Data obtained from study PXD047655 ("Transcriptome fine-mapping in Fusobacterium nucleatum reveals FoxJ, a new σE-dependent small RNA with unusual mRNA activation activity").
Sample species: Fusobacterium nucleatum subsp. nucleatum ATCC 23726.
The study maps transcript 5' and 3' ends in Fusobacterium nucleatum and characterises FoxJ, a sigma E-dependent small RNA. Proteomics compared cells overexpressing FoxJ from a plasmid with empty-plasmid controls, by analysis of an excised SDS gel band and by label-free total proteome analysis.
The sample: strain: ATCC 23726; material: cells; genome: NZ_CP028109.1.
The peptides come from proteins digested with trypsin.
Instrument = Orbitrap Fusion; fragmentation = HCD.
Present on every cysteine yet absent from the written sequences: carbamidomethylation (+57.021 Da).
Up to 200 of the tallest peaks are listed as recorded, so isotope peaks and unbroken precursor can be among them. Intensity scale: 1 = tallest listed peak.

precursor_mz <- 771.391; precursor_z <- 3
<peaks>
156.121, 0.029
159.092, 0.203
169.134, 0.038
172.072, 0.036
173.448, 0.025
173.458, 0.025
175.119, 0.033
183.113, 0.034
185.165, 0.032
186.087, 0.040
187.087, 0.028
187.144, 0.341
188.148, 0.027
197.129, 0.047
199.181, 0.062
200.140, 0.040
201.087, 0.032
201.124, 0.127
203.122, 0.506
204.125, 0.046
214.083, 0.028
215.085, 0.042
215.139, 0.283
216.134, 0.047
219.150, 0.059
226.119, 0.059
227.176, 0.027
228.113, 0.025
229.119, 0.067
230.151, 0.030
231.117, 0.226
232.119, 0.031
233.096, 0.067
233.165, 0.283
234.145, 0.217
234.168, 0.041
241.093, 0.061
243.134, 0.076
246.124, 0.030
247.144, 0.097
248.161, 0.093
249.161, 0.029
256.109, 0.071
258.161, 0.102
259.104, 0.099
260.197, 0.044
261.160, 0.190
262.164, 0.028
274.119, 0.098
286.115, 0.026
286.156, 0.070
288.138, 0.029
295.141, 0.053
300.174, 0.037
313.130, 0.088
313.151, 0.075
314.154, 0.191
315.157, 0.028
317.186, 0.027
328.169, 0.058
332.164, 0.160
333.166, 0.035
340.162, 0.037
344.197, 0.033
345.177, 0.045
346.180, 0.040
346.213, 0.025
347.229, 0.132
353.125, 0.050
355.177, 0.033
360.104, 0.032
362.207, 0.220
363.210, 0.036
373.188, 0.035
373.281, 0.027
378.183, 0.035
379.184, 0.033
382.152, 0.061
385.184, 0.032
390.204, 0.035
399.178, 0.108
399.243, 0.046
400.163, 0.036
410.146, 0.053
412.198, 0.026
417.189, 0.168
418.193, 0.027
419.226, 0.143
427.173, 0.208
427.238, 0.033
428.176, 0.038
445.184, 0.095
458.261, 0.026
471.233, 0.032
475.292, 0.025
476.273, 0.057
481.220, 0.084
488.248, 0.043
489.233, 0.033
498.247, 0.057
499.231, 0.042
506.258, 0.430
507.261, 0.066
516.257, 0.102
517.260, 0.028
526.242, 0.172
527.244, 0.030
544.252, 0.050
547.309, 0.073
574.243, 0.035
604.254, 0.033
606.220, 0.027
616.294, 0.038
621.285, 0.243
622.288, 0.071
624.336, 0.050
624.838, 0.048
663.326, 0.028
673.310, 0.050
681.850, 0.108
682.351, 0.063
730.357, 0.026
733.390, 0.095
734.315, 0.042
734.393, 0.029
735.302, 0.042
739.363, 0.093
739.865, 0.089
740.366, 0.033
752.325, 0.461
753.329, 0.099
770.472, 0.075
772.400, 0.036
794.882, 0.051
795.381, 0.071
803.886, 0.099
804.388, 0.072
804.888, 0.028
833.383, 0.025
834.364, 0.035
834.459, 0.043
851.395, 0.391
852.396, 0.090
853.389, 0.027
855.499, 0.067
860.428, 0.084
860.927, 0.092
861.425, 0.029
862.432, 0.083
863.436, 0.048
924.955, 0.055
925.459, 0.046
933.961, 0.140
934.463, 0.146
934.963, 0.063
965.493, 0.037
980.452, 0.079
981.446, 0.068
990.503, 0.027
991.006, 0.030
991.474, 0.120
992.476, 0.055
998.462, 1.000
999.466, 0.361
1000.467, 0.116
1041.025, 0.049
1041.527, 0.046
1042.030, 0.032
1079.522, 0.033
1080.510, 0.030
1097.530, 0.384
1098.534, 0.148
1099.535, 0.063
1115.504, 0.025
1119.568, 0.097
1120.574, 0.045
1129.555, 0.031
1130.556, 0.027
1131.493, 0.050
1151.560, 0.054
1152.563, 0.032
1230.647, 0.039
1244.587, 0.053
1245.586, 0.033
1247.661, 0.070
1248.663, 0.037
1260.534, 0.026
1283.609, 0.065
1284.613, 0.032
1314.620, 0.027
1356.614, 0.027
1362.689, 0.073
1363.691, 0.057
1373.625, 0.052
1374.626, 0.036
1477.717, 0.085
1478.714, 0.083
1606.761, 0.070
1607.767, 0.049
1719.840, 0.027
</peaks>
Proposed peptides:
1. VM(+15.99)TVFIENDKKEEWAELSK (strong)
Chemical formula: C103H162N24O34S
Monoisotopic mass: 2311.1406 Da
Bonds covered: 10 of 18
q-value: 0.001
From protein: Ion-translocating oxidoreductase complex subunit C (rnfC, Q8RIJ6)
Residues: 99-117
Species: Fusobacterium nucleatum
Precursor neutral mass: 2311.151 Da
Residues whose order the peaks leave open: V1-N8, S18-K19
Labelled peaks: immonium W (159.092) | b2-CH4SO (183.113) | y2-H2O (216.134) | y2 (234.145) | y3 (347.229) | y4-H2O (458.261) | y4 (476.273) | y5 (547.309) | y10++ (624.336) | y10++ isotope (624.838) | y11++ (681.850) | y11++ isotope (682.351) | y12-NH3++ (730.357) | y6 (733.390) | y6 isotope (734.393) | y13-NH3++ (794.882) | y13-NH3++ isotope (795.381) | y7 (862.432) | y7 isotope (863.436) | y15-NH3++ (924.955) | y15-NH3++ isotope (925.459) | y8 (991.474) | y8 isotope (992.476) | y9 (1119.568) | y9 isotope (1120.574) | y10-NH3 (1230.647) | y10 (1247.661) | y10 isotope (1248.663) | y11 (1362.689) | y11 isotope (1363.691)